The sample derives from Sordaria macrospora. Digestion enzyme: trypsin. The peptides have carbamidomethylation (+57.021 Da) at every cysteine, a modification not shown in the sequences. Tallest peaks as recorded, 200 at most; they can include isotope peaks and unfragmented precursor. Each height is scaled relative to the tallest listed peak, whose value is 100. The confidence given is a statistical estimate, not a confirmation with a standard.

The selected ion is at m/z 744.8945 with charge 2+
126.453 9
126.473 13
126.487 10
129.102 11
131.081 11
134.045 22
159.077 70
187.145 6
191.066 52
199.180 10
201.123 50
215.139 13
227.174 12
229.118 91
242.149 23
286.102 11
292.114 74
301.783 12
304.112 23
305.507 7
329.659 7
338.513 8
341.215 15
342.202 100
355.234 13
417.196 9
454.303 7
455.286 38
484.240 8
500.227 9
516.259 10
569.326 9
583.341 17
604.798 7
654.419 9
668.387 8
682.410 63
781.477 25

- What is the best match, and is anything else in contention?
  DIILQVVSSEITGD, probability 99%

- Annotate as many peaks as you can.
    342.202 b3
  229.118 b2
  292.114 y3
  159.077 int TG
  682.410 b6
  191.066 y2
  201.123 a2
  455.286 b4
  781.477 b7
  242.149 int LQ
  304.112 int SSE
  134.045 y1
  583.341 b5
  215.139 int IT
  355.234 int ILQ
  227.174 int II
  131.081 int TG-CO
  286.102 int SSE-H2O
  199.180 int II-CO
  417.196 int SSEI
  654.419 a6
  454.303 int ILQV
  187.145 int IT-CO

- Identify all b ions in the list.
  b2, b3, b4, b5, b6 and b7.